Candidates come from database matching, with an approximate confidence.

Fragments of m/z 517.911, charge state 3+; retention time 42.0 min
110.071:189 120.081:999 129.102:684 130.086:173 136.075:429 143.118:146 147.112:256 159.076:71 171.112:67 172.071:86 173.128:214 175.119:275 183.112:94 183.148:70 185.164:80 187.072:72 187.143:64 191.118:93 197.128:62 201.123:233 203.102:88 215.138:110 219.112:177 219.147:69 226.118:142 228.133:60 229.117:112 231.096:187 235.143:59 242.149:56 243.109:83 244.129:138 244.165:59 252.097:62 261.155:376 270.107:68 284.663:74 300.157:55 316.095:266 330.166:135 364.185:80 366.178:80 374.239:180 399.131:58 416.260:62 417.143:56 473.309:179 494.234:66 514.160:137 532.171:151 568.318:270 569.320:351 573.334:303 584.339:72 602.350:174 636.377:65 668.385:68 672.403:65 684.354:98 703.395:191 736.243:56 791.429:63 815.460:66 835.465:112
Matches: {"EGM[+15.9949]TDADLTEVINK": "very high"}
Mods: oxidation on M3; Calculated monoisotopic mass: 1550.7134 Da; Explained intensity: 34%; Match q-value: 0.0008
Fragment annotation: 147.112 y1, 261.155 y2, 374.239 y3, 473.309 y4, 602.350 y5, 703.395 y6, 187.072 b2, 736.243 b7, 129.102 y1-H2O, 130.086 y1-NH3, 244.129 y2-NH3, 584.339 y5-H2O, 270.107 b3-CH4SO, 316.095 b3-H2O, 417.143 b4-H2O, 532.171 b5-H2O, 159.076 a2, 300.157 int ADL, 330.166 int DLT

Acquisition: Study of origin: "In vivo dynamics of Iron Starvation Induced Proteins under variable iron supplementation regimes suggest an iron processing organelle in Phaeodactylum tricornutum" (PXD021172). The sample material stems from Phaeodactylum tricornutum. Experimental condition: material: cells. Cleavage enzyme: trypsin. Spectrometer: Q Exactive Plus.